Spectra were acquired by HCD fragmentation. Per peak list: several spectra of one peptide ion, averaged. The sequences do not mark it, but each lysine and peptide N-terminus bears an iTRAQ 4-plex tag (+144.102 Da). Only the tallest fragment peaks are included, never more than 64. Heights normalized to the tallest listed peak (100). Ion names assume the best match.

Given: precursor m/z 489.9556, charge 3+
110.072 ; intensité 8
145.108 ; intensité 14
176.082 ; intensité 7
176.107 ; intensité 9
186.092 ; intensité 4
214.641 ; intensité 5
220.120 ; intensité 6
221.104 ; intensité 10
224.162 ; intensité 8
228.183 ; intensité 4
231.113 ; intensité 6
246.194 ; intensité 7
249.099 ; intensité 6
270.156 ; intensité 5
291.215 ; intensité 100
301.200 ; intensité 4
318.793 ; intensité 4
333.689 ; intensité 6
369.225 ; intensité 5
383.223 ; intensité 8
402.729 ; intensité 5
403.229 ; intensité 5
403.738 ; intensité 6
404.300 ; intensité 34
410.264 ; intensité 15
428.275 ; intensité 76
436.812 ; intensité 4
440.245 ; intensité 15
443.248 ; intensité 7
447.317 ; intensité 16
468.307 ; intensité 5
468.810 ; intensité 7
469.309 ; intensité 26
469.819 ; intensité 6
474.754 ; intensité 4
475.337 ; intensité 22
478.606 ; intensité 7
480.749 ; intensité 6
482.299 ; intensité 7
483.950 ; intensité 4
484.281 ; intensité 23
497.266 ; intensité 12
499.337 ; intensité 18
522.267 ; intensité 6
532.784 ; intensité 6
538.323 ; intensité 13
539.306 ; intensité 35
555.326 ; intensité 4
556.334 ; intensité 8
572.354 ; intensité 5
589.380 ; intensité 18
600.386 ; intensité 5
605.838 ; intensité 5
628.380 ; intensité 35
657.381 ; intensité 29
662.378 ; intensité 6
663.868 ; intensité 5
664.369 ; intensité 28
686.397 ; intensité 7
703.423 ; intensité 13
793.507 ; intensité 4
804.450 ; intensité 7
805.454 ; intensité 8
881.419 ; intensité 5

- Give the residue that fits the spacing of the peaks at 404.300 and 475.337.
  Spacing 71.037 -> alanine (A), residue mass 71.037.

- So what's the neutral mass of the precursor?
  The calculation (m/z − 1.00728) × 3 returns 1466.845 Da.

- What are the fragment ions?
  291.215 is y1 +K, 404.300 is y2 +L, 475.337 is y3 +A, 589.380 is y4 +N, 703.423 is y5 +N, 605.838 is y9 2+, 499.337 is b3 +LLQ, 628.380 is b4 +E, 383.223 is b5 2+ +H, 440.245 is b6 2+ +N, 497.266 is b7 2+ +N, 532.784 is b8 2+ +A, 572.354 is y4-NH3, 686.397 is y5-NH3, 600.386 is a4, 483.950 is p-H2O 3+, 484.281 is p-NH3 3+, 186.092 is internal NA, 110.072 is Imm-H, 145.108 is whole tag

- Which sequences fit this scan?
  LLQEHNNALK (prob. 99%)

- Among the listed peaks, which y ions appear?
  y1, y2, y3, y4, y5 and y9.

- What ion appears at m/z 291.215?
  That's y1 at m/z 291.215, in other words the last residue (K), charge 1+.

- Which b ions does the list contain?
  b3, b4, b5, b6, b7 and b8.